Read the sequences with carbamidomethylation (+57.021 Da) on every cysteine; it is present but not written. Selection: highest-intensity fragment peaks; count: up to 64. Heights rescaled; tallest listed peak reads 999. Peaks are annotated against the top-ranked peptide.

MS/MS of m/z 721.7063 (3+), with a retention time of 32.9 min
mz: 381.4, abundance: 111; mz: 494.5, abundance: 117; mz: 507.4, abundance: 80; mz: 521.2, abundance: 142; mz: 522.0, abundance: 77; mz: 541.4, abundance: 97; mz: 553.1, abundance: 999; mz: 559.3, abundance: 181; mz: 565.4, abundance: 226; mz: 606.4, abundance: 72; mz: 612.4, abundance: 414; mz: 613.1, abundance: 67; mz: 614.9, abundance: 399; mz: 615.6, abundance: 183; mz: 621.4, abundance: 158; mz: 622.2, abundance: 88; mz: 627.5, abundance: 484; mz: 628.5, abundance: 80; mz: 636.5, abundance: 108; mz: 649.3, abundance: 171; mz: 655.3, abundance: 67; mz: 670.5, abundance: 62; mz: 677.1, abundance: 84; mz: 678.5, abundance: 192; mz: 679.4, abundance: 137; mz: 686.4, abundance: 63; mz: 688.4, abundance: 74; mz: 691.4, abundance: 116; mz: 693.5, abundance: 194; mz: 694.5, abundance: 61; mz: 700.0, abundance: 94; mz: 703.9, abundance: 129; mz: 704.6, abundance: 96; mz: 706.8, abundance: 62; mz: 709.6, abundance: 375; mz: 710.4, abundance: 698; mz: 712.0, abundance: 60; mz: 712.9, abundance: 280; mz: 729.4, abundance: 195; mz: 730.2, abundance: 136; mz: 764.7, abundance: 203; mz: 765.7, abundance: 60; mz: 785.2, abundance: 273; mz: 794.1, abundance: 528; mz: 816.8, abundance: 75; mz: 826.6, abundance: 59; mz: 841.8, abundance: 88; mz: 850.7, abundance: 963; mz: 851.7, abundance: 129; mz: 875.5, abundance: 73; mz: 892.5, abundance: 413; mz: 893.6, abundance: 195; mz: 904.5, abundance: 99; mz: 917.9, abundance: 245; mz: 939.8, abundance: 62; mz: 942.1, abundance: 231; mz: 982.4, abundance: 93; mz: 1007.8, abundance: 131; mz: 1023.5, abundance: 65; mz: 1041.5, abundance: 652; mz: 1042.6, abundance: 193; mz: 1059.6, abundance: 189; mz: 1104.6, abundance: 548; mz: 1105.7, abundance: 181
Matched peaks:
y3 +LSR[+6.0201] 381.4
y4 +I 494.5
y5 +A 565.4
y6 +Q 693.5
y8 +QA 892.5
y10 +PD 1104.6
y10++ 553.1
y11++ +H 621.4
y13++ +SE 729.4
y14++ +E 794.1
y15++ +L 850.7
y17++ +EK[+6.0201] 982.4
b9 1059.6
b11++ +PD 636.5
y8-NH3 875.5
b5-H2O 559.3
b6-H2O 688.4
b8-H2O 904.5
b11-H2O++ 627.5
b12-H2O++ 691.4
b15-H2O++ 826.6
y16+++ or y11-H2O++ 612.4
y6 isotope 694.5
y8 isotope 893.6
y10 isotope 1105.7
Putative peptide: EAEK[+6.0201]LESEHPDQAQAILSR[+6.0201] (99%)
PTMs: a heavy SILAC label on K4 and a heavy SILAC label on R19
Elemental formula: C78[13C]12H147N27O34
Mass error: -1.6 ppm
Backbone bonds with an ion: 11 of 18
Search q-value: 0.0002
Order not fixed by the main ion series: E1-A2, E3-K4, S7-E8, P10-D11, Q12-A13, L17-R19

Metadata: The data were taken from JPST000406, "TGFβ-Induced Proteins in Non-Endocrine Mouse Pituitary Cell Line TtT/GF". Organism(s): Mus musculus. Conditions of this sample: strain: TtT/GF; material: cultured cells; silac mix: vehicle (light) and SB431542 TGFβ receptor I inhibitor (heavy); fraction: fraction 4. Digestion: trypsin. The instrument was LTQ Orbitrap. Fragment m/z values are accurate only to about 0.5.